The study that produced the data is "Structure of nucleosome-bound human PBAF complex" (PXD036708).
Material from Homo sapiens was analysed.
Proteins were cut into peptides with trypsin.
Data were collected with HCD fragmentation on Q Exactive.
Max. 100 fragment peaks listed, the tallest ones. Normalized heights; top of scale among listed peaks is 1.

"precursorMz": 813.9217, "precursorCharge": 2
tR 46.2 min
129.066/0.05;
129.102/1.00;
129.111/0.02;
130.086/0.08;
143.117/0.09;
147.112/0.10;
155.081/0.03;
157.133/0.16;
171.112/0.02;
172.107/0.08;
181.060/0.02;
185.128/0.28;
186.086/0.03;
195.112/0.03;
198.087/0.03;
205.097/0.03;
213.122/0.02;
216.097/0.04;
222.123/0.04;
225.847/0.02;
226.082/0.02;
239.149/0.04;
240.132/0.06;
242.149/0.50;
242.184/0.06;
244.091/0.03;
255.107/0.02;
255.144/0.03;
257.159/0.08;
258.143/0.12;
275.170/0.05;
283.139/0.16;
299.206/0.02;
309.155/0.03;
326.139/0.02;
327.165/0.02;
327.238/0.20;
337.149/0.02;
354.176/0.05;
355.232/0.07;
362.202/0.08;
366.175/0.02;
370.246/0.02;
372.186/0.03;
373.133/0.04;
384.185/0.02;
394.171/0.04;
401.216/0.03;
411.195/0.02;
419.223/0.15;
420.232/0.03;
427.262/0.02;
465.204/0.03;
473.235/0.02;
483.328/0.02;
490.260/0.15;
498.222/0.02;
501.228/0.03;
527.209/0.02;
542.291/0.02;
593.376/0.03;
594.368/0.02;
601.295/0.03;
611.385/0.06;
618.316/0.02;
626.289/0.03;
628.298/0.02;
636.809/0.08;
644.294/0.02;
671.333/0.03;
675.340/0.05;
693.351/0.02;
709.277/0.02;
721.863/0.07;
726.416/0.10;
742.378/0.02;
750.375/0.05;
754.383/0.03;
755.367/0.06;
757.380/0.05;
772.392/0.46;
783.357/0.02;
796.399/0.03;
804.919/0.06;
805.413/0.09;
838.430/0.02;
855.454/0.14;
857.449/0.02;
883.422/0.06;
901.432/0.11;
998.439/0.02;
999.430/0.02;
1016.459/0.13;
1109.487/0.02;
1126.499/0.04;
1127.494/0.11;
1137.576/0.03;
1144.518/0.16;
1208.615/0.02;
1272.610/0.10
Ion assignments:
129.07 → internal-AG
129.10 → y1-H2O
130.09 → y1-NH3
143.12 → internal-GL-CO
147.11 → y1
155.08 → internal-PG
157.13 → a2
171.11 → internal-GL
185.13 → b2
186.09 → internal-GQ
198.09 → internal-SQ-H2O
216.10 → internal-SQ
242.15 → b3
242.18 → internal-LK
244.09 → internal-QD
257.16 → y2-H2O
258.14 → y2-NH3
275.17 → y2
283.14 → internal-PGQ
299.21 → internal-GLK
327.24 → a4
354.18 → internal-PGQA
355.23 → b4
362.20 → y3
370.25 → internal-LKQ
372.19 → internal-KQD
373.13 → internal-QDE
401.22 → y4-H2O
411.20 → internal-PGQAG
419.22 → y4
427.26 → internal-GLKQ
473.24 → y5-NH3
483.33 → b5
490.26 → y5
501.23 → internal-KQDE
593.38 → b6-H2O
601.30 → y6-NH3
611.39 → b6
618.32 → y6
628.30 → y12-NH3 2+
636.81 → y12 2+
675.34 → y7
693.35 → y13 2+
721.86 → y14 2+
726.42 → b7
754.38 → y8-H2O
755.37 → y8-NH3
757.38 → y15 2+
772.39 → y8
804.92 → prec-H2O 2+
805.41 → prec-NH3 2+
838.43 → b8-NH3
855.45 → b8
883.42 → y9-H2O
901.43 → y9
999.43 → y10-NH3
1016.46 → y10
1126.50 → y11-H2O
1127.49 → y11-NH3
1137.58 → b11
1144.52 → y11
1208.62 → b12
1272.61 → y12
Assignment: LAGLKQDEPGQAGSQK (99%)
Modifications: none; Elemental formula: C68H115N21O25; Monoisotopic mass: 1625.8373 Da; Matched intensity: 86%; Bonds covered: 15 of 15; Organism: Homo sapiens; Precursor neutral mass: 1625.829 Da; Cleavage: one end was not made by the enzyme; Residues whose order the peaks leave open: none